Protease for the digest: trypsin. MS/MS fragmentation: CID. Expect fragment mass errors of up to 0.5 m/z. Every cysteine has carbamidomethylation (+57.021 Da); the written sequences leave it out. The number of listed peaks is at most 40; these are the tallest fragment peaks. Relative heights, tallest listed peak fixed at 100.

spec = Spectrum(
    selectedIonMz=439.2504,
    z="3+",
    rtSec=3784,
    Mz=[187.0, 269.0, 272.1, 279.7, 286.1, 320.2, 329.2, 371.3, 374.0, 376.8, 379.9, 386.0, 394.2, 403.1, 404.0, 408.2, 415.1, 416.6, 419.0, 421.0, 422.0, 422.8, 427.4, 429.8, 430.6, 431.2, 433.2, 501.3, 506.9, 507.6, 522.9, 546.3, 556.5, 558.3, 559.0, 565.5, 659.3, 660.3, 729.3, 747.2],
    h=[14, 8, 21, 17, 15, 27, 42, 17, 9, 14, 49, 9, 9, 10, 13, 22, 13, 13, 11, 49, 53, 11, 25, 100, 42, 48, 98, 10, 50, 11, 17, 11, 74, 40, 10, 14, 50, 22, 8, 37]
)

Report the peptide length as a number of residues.
Length: 12 residues.

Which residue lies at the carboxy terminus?
Arginine, written R.

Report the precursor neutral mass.
1314.729 Da, i.e. (m/z − 1.00728) × 3.

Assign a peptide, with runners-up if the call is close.
ADVFLLVGTQPR
Match confidence: near certain
Could also be: -

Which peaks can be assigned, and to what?
ion	m/z
y2	272.1
y4	501.3
y5	558.3
y5++	279.7
y6++	329.2
y7++	386.0
y10++	565.5
b2	187.0
b3	286.1
b4	433.2
b5	546.3
b6	659.3
b7++	379.9
b8++	408.2
b10++	522.9
y6-H2O++	320.2
y7-H2O++	376.8
b3-NH3	269.0
b4-H2O	415.1
b6 M+1	660.3

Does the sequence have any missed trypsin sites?
Missed cleavages: none.